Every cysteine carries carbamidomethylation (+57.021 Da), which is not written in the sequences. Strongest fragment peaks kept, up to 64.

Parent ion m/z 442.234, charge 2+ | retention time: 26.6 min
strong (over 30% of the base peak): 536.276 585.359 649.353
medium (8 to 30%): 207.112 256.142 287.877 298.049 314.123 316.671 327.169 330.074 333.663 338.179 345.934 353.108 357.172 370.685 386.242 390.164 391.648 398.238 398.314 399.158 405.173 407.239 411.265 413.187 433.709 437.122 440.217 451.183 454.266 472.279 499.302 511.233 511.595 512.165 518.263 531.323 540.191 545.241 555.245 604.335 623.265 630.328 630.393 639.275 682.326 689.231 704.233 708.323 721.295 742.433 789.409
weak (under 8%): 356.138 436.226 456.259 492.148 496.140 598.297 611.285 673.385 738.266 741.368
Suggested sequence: AYLEM[+15.9949]LK
Confidence in the match: 95%
PTMs: oxidation on M5 | Molecular formula: C40H66N8O12S | Cleavages seen: 3 of 6 | Species: Caulobacter vibrioides
What each peak is: {"a2+": 207.11, "y5-NH3++": 316.67, "y3+": 407.24, "y4-CH4SO+": 472.28, "y4-H2O+": 518.26, "y4+": 536.28, "y5-CH4SO+": 585.36, "y5+": 649.35}

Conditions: Sample from Caulobacter vibrioides NA1000. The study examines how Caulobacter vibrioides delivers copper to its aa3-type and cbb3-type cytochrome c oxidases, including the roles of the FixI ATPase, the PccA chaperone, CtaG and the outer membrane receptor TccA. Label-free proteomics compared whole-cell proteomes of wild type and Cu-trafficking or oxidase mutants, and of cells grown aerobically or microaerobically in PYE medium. Sample details: strain: NA1000; material: whole cells. Digestion: trypsin. The experiment used timsTOF Pro as its mass spectrometer.